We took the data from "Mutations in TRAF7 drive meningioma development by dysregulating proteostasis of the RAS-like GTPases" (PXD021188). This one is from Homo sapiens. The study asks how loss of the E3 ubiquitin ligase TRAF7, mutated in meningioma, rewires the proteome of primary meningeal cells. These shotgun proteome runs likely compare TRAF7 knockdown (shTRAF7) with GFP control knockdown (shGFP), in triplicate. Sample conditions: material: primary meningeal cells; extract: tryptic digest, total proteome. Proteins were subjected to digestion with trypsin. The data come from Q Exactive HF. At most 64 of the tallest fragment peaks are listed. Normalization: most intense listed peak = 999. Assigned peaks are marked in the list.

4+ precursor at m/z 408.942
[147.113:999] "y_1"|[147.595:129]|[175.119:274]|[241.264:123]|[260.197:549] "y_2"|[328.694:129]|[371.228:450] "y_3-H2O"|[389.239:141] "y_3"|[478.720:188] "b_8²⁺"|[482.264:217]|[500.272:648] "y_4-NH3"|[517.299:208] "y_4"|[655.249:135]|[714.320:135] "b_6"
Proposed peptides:
* KMETSHNQC(cam)QELK: 0.95
* M(ox)ANEEDDPVVQEIK: 0.05
The fragments do not clearly separate these candidates.
Elemental formula: C65H109N21O24S2; Calculated monoisotopic mass: 1631.7396 Da; Matched intensity: 77%; Backbone bonds with an ion: 6 of 12; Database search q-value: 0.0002; From protein: CAP-Gly domain-containing linker protein 1 (CLIP1, P30622); Organism: Homo sapiens; Measured neutral mass: 1631.739 Da